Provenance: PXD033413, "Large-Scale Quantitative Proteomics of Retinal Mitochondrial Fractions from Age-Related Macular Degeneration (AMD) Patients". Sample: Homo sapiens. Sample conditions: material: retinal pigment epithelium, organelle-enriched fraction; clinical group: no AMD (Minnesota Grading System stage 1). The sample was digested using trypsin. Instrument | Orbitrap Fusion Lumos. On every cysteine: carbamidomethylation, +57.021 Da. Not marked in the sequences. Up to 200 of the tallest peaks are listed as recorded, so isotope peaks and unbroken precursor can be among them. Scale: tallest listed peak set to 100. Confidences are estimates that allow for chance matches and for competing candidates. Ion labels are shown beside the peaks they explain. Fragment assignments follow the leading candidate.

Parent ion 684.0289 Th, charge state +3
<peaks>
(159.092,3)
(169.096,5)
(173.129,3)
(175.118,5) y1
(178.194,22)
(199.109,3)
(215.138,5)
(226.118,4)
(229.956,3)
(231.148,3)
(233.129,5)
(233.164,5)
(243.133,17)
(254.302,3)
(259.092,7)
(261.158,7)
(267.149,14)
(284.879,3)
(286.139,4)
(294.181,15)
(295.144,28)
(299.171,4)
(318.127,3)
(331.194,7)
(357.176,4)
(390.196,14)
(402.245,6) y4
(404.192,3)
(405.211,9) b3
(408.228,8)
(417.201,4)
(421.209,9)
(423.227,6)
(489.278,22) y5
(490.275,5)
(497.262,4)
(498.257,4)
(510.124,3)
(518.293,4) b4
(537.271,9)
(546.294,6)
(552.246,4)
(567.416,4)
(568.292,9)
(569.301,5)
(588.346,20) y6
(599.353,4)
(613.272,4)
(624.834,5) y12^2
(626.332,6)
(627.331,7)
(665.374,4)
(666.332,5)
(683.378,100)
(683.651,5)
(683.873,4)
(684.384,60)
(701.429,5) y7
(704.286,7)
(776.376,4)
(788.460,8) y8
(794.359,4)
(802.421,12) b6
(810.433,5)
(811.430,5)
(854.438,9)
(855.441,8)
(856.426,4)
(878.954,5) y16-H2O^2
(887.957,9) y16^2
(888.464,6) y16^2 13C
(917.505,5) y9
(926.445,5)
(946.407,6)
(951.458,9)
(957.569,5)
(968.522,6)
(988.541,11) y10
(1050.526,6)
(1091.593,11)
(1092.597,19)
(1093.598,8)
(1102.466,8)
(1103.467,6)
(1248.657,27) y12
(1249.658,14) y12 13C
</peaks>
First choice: FKELFHPYAESLVSGIGR
Conf.: firm
Mods: none; Chemical formula: C96H144N24O26; Calculated mass: 2049.0684 Da; Error: -1.7 ppm; Matched intensity: 22%; Bond coverage: 12 of 17; Protein match: Apolipoprotein A-V (APOA5, Q6Q788); Position in protein: 187-204; Species: Homo sapiens; Order not fixed by the main ion series: F1-K2, F5-H6, P7-Y8, G15-G17